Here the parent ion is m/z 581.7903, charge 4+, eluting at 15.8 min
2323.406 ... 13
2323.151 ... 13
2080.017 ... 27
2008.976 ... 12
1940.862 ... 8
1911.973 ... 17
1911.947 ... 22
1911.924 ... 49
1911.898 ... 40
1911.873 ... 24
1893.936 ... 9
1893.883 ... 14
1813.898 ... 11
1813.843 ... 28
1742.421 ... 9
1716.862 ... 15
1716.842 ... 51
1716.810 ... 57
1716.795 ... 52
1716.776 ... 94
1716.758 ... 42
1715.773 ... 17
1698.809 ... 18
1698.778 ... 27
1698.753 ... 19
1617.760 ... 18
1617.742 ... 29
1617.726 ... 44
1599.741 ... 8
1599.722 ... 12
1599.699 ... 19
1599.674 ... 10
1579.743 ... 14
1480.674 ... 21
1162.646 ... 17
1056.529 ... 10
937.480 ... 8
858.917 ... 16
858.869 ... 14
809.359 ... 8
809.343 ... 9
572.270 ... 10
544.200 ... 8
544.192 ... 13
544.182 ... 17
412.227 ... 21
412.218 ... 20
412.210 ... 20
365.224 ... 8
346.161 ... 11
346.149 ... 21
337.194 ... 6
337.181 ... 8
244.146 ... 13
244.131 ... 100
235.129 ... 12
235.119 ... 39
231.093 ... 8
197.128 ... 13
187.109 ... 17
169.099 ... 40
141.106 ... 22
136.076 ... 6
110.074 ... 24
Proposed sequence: HPEGQLKFHPDTDDVPVPAPAG
Match confidence: 90%
Modifications: none
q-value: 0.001
Source protein: Nucleobindin-1 (NUCB1, Q02818)
Taxon: Homo sapiens
Observed mass: 2323.132 Da
Order taken from the database: H1-P2, E3-F8, H9-D14, P18-A19, P20-G22
Interpreted peaks:
244.131: y3 +PAG
412.218: y5 +PA
235.119: b2 +HP
937.480: b8
1617.726: b14
809.359: b14²⁺
1716.795: b15 +V
1813.843: b16 +P
346.149: b3-H2O
1056.529: b9-H2O
1599.722: b14-H2O
1698.778: b15-H2O
110.074: immonium H

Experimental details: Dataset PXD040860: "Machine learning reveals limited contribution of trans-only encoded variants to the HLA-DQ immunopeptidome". Sample origin: Homo sapiens. Sample details: run type: fraction series; strain: IHW09084; material: HLA-homozygous B lymphoblastoid cells; medium: RPMI with 15% fetal bovine serum and sodium pyruvate; extract: HLA-DQ-bound peptides (SPVL3 antibody affinity eluate); fraction: RP-HPLC fraction 20. Measurement was carried out with no protease digestion. Instrument | TripleTOF 5600.